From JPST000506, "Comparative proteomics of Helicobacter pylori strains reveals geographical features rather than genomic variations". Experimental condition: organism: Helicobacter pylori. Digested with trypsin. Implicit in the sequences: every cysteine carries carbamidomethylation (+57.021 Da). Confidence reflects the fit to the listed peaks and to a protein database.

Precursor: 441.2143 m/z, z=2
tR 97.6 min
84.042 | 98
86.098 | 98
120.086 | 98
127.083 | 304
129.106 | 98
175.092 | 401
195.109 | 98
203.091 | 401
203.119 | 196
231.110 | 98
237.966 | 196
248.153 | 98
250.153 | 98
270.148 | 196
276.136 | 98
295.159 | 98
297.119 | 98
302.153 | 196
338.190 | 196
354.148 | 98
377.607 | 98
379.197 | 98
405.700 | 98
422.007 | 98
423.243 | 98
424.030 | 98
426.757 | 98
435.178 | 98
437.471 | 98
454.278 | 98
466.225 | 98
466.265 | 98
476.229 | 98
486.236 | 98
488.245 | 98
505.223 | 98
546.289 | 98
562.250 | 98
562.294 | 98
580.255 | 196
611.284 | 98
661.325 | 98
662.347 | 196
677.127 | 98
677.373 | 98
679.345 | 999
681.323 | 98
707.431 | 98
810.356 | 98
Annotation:
a(2): 175.092
b(2): 203.091
int MV-CO: 203.119
int MV: 231.110
y(2): 248.153
b(3): 302.153
y(3): 379.197
y(7)++: 405.700
y(4): 466.225
y(5)-H2O: 562.250
y(5): 580.255
y(6)-H2O: 661.325
y(6): 679.345
y(7): 810.356
Match: AMVNSMTK
Assignment confidence: 99%
Also possible: none
PTMs: none
Chemical formula: C35H64N10O12S2
Theoretical neutral mass: 880.4147 Da
Precursor error: -0.7 ppm
Bond coverage: 6 of 7
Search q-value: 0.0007
From protein: Signal recognition particle protein (ffh, P56005)
Order not shown by the fragments: T7-K8